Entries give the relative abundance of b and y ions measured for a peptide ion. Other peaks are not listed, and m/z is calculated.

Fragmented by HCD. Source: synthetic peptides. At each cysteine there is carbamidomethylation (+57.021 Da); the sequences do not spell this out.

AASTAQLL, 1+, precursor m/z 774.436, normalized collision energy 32
132.102 545 y1
143.081 439 b2
230.114 242 b3
245.186 257 y2
331.161 666 b4
373.245 424 y3
402.198 999 b5
444.282 61 y4
530.257 908 b6
643.341 741 b7

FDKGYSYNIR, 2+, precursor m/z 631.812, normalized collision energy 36
175.119 110 y1
263.103 40 b2
288.203 30 y2
391.198 20 b3
402.246 40 y3
448.219 60 b4
500.764 140 y8^2
558.278 40 y9^2
565.309 80 y4
611.282 10 b5
652.341 310 y5
698.314 10 b6
815.405 260 y6
872.426 999 y7
1000.521 120 y8
1115.548 40 y9

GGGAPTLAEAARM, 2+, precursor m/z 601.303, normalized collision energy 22
150.058 20 y1
172.072 60 b3
243.109 300 b4
306.159 30 y2
340.162 40 b5
377.197 40 y3
441.209 30 b6
448.234 50 y4
480.253 999 y9^2
515.771 50 y10^2
526.778 100 b12^2
544.282 30 y11^2
554.293 90 b7
572.793 20 y12^2
577.276 100 y5
625.330 50 b8
648.313 190 y6
761.397 50 y7
862.445 40 y8
896.447 10 b11
959.498 549 y9

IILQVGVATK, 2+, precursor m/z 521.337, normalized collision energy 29
147.113 30 y1
227.175 440 b2
248.160 40 y2
319.198 80 y3
340.259 40 b3
351.711 10 y7^2
408.253 80 y8^2
418.266 20 y4
468.318 20 b4
475.287 210 y5
567.386 10 b5
574.356 300 y6
702.414 250 y7
815.499 999 y8
928.583 110 y9

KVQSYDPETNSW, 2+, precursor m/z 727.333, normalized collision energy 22
205.097 464 y1
228.171 54 b2
292.129 714 y2
356.229 196 b3
406.172 161 y3
443.261 71 b4
474.227 36 b8^2
507.220 161 y4
524.751 54 b9^2
581.772 71 b10^2
606.325 339 b5
625.288 749 b11^2
721.352 999 b6
733.315 624 y6
818.404 36 b7
848.342 214 y7
947.447 589 b8
1011.405 36 y8
1048.495 500 b9
1098.438 107 y9
1162.537 624 b10
1226.496 71 y10
1249.570 589 b11

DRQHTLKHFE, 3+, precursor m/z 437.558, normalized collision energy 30
148.060 606 y1
269.130 590 b4^2
272.135 164 b2
295.129 999 y2
319.654 426 b5^2
387.711 279 y6^2
400.194 295 b3
432.188 295 y3
440.243 131 b7^2
508.773 229 b8^2
537.253 672 b4
560.283 377 y4
582.307 295 b9^2
673.367 262 y5
751.385 180 b6
774.414 164 y6
879.480 360 b7

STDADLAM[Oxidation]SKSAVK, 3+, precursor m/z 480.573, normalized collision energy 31
147.113 390 y1
189.087 539 b2
246.181 100 y2
304.114 140 b3
383.710 90 y7^2
404.250 130 y4
419.229 230 y8^2
475.771 350 y9^2
532.345 40 y5
533.284 400 y10^2
568.803 500 y11^2
619.377 200 y6
626.316 999 y12^2
676.840 120 y13^2
766.413 250 y7
837.450 390 y8
950.534 90 y9

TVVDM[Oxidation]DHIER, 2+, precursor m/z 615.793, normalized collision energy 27
175.119 120 y1
201.123 589 b2
300.192 80 b3
304.162 120 y2
408.687 100 y6^2
415.219 30 b4
417.246 80 y3
466.201 220 y7^2
515.735 999 y8^2
554.305 140 y4
565.269 110 y9^2
669.331 110 y5
816.367 150 y6
927.424 30 b8
931.394 490 y7
1030.462 779 y8
1056.467 40 b9

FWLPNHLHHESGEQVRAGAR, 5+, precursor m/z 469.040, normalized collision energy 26
175.119 50 y1
315.196 10 y6^2
334.155 220 b2
374.215 10 y4
379.225 20 y7^2
398.200 20 b6^2
432.885 240 y12^3
447.239 70 b3
472.257 50 y9^2
478.571 120 y13^3
515.773 230 y10^2
516.266 220 y14^3
561.952 210 y15^3
580.294 200 y11^2
599.967 130 y16^3
632.318 999 y17^3
648.824 120 y12^2
670.012 60 y18^3
717.353 140 y13^2
773.895 50 y14^2
842.425 20 y15^2